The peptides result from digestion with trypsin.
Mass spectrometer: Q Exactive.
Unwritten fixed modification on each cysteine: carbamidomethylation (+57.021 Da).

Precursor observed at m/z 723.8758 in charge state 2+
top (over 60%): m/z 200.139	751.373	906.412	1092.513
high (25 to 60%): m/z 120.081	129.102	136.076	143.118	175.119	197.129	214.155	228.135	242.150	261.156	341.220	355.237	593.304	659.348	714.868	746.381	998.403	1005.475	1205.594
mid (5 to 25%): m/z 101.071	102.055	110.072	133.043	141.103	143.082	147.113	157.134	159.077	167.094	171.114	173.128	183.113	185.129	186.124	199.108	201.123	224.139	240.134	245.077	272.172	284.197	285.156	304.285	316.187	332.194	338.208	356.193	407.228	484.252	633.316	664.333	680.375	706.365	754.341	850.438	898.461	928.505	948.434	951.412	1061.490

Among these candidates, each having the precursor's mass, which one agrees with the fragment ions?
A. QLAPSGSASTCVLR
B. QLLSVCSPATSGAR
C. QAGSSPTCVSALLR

QLLSVCSPATSGAR (B). Matched b and y ions: 3 for A, 9 for B and 1 for C.

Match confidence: 99%
Interpreted peaks: 101.07 a1; 133.04 Imm-C(cam); 175.12 y1; 214.16 a2; 224.14 b2-H2O; 242.15 b2; 338.21 b3-NH3; 355.24 b3; 659.35 y7; 714.87 precursor-H2O^2+; 746.38 y8; 906.41 y9; 1005.48 y10; 1092.51 y11; 1205.59 y12